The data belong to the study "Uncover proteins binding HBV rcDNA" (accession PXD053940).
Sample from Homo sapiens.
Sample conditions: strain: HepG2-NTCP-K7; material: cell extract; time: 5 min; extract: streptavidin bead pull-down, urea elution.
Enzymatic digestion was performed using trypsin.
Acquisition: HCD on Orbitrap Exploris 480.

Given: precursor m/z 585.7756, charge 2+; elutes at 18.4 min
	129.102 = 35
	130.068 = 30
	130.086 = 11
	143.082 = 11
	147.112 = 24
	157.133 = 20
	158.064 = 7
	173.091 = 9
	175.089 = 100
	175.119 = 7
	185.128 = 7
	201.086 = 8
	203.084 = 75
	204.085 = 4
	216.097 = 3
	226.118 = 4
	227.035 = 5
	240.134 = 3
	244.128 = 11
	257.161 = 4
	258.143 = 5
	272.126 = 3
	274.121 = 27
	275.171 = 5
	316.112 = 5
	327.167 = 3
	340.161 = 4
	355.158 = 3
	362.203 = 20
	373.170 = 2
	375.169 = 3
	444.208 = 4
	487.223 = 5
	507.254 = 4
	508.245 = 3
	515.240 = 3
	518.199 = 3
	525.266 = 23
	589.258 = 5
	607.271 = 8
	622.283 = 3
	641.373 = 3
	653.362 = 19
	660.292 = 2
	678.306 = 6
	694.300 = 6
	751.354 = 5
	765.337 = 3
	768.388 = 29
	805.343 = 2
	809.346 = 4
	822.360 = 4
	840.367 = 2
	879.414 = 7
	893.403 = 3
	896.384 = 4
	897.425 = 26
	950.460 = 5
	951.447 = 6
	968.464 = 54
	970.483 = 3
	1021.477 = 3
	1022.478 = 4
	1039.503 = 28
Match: MAAEDKYSQK (99%)
Formula: C49H79N13O18S
Monoisotopic mass: 1169.5387 Da
Precursor error: -1.7 ppm
Termini: one end was not made by the enzyme
Residues the ladder does not order: none
Peak annotations:
  129.10 y1-H2O
  130.09 y1-NH3
  143.08 internal-AA
  147.11 y1
  173.09 internal-AE-CO
  175.09 a2
  201.09 internal-AE
  203.08 b2
  216.10 internal-SQ
  244.13 internal-DK
  257.16 y2-H2O
  258.14 y2-NH3
  272.13 internal-AAE
  274.12 b3
  275.17 y2
  316.11 internal-AED
  355.16 internal-EDK-H2O
  362.20 y3
  373.17 internal-EDK
  444.21 internal-AEDK
  507.25 y4-H2O
  508.25 y4-NH3
  525.27 y4
  653.36 y5
  751.35 y6-NH3
  768.39 y6
  809.35 b7
  879.41 y7-H2O
  896.38 b8
  897.43 y7
  950.46 y8-H2O
  951.45 y8-NH3
  968.46 y8
  1022.48 y9-NH3
  1039.50 y9